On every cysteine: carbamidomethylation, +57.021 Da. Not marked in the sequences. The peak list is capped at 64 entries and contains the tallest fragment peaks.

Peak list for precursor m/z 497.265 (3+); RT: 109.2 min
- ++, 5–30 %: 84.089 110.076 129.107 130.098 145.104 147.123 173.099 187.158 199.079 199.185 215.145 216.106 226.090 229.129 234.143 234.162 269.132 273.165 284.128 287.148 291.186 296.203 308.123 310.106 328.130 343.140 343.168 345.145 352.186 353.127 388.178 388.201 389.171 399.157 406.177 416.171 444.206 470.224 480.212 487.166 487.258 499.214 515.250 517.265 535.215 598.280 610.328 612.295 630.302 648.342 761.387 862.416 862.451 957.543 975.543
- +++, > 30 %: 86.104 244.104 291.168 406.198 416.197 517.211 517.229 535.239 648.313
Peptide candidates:
- ATNEVLTILEN(deam)GSK | near certain, 99%
Mods: deamidation on N11
Elemental formula: C63H108N16O25
Theoretical neutral mass: 1488.7672 Da
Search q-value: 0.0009
Residues the ladder does not order: A1-E4, S13-K14
Peak assignments: y2 at 234.143 | y3 at 291.168 | y4 at 406.198 | y5 at 535.239 | y6 at 648.313 | y7 at 761.387 | y8 at 862.451 | y9 at 975.543 | b4 at 416.171 | b5 at 515.250 | y3-H2O at 273.165 | y4-H2O at 388.178 | y4-NH3 at 389.171 | y5-H2O at 517.229 | y6-H2O at 630.302 | y9-H2O at 957.543 | b3-H2O at 269.132 | b4-NH3 at 399.157 | b6-H2O at 610.328 | a5 at 487.258 | internal NEV at 343.168 | internal TNE at 345.145 | internal TNEV at 444.206

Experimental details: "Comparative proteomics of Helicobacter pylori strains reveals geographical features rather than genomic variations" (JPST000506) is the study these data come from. Sample details: organism: Helicobacter pylori. The proteins underwent trypsin digestion.